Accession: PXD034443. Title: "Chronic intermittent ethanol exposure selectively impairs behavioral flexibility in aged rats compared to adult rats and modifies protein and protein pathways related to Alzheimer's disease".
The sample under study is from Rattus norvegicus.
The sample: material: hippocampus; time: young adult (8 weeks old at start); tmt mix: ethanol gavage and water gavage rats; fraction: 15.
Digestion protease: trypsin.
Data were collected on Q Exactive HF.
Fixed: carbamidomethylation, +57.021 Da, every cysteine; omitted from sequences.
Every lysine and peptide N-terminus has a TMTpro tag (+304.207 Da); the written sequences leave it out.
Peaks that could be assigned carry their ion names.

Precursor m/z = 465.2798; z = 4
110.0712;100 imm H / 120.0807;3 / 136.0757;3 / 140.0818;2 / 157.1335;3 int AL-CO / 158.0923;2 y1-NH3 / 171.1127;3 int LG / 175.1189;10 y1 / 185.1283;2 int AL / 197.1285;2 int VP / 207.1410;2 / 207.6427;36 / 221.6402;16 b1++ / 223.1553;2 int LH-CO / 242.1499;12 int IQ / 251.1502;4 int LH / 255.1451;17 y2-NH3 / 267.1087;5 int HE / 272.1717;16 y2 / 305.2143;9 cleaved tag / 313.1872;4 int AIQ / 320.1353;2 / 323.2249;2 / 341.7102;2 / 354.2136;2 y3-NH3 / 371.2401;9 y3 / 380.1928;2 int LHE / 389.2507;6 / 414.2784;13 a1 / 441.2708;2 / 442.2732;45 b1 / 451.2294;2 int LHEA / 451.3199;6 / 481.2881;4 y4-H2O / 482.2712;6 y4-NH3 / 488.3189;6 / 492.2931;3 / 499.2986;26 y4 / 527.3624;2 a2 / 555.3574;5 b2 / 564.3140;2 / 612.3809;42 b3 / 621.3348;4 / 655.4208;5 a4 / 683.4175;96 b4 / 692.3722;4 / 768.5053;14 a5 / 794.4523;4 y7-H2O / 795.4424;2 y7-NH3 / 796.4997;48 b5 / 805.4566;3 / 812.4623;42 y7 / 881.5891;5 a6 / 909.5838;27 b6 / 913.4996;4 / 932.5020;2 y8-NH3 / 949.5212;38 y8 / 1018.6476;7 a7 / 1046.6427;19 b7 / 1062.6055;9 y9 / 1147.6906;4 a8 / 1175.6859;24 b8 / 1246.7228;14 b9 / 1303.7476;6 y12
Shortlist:
1. HLGALLHEAIQVPR (0.99)
Theoretical neutral mass: 1857.0909 Da
Bond coverage: 13 of 13
Source protein: Dystrophin-related protein 2 (Drp2, Q9EPA0)
Organism: Rattus norvegicus